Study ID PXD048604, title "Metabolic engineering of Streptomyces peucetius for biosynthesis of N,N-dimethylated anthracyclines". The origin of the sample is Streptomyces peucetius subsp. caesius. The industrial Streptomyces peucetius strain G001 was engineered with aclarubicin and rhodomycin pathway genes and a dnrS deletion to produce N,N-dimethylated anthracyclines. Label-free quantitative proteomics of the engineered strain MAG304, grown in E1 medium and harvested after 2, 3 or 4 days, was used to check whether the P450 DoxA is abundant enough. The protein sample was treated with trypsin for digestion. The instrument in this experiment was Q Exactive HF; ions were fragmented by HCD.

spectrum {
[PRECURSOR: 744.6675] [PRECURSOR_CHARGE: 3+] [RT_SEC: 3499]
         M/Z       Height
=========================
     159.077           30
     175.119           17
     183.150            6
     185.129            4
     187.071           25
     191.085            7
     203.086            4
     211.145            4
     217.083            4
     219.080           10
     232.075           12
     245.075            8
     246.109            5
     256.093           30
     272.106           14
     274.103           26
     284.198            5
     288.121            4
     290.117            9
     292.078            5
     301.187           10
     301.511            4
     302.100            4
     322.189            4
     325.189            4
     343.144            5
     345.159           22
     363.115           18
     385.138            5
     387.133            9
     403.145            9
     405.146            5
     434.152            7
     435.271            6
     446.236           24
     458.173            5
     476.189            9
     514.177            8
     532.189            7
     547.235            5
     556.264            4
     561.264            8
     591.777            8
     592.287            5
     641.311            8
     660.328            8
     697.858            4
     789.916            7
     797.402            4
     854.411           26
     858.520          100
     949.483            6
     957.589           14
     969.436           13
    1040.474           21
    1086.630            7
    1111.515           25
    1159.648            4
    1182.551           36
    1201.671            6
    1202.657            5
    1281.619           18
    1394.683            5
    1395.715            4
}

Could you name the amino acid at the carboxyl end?
R = arginine.

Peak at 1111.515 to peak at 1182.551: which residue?
The spacing comes out at 71.036. That corresponds to alanine (A), residue mass 71.037.

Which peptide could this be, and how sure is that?
- DASMAMC[+57.0215]ALVAAADGHVDAAER (99%)

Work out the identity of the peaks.
* 175.119 = y1
* 446.236 = y4
* 561.264 = y5
* 660.328 = y6
* 797.402 = y7
* 854.411 = y8
* 969.436 = y9
* 1040.474 = y10
* 1111.515 = y11
* 556.264 = y11++
* 1182.551 = y12
* 591.777 = y12++
* 1281.619 = y13
* 641.311 = y13++
* 1394.683 = y14
* 697.858 = y14++
* 187.071 = b2
* 274.103 = b3
* 405.146 = b4
* 256.093 = b3-H2O
* 387.133 = b4-H2O
* 458.173 = b5-H2O
* 159.077 = a2
* 246.109 = a3
* 185.129 = int. AL
* 191.085 = int. SM-CO
* 203.086 = int. MA
* 219.080 = int. SM
* 232.075 = int. C[+57.0215]A
* 272.106 = int. ASM-H2O
* 284.198 = int. ALV
* 290.117 = int. ASM
* 292.078 = int. MC[+57.0215]
* 345.159 = int. C[+57.0215]AL
* 363.115 = int. AMC[+57.0215]
* 434.152 = int. AMC[+57.0215]A
Looks chimeric with: TGEDEVPNLVLFR (2+, m/z 744.89): b3 288.121, y2 322.189, b4 403.145, y3 435.271, b5 532.189, y7 858.520, y8 957.589, y9 1086.630